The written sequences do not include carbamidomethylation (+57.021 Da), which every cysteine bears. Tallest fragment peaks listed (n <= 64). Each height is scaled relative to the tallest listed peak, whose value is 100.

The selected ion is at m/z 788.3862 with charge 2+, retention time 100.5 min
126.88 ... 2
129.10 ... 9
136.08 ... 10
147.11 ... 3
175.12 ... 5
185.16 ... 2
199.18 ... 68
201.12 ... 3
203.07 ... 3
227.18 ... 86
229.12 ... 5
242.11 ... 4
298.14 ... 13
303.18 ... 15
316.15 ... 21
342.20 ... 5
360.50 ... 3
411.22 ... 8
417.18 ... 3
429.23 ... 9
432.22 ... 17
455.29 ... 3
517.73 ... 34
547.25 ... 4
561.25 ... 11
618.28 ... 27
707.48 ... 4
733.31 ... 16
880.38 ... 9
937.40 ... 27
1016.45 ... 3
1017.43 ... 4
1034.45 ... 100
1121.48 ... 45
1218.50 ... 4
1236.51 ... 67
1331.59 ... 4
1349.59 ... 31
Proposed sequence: ILIDSPGFDADEQR (confidence 99%)
Molecular formula: C68H106N18O25
Calculated mass: 1574.7577 Da
Precursor mass error: +0.1 ppm
Cleavages seen: 12 of 13
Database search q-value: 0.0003
Residues whose order the peaks leave open: none
Marked peaks: 175.12 is y1 | 303.18 is y2 | 432.22 is y3 | 547.25 is y4 | 618.28 is y5 | 733.31 is y6 | 880.38 is y7 | 937.40 is y8 | 1034.45 is y9 | 517.73 is y9 2+ | 1121.48 is y10 | 561.25 is y10 2+ | 1236.51 is y11 | 1349.59 is y12 | 227.18 is b2 | 455.29 is b4 | 1016.45 is y9-H2O | 1017.43 is y9-NH3 | 1218.50 is y11-H2O | 1331.59 is y12-H2O | 199.18 is a2 | 201.12 is ID-CO internal | 203.07 is DS internal | 229.12 is ID internal | 242.11 is SPG internal | 298.14 is IDS-H2O internal | 316.15 is IDS internal | 342.20 is LID internal | 417.18 is PGFD internal | 429.23 is LIDS internal

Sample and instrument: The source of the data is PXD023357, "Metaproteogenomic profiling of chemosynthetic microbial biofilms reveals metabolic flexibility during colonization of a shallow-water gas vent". Experimental condition: organism: microbial mat metagenome (Epsilon- and Gammaproteobacteria); material: filamentous microbial biofilm; setting: shallow-water marine gas vent, about 3 m depth; extract: total protein, Laemmli buffer and urea, in-gel trypsin digest; method: label-free nanoLC-MS/MS, C18, Q Exactive HF, data-dependent acquisition. Digestion was done with trypsin.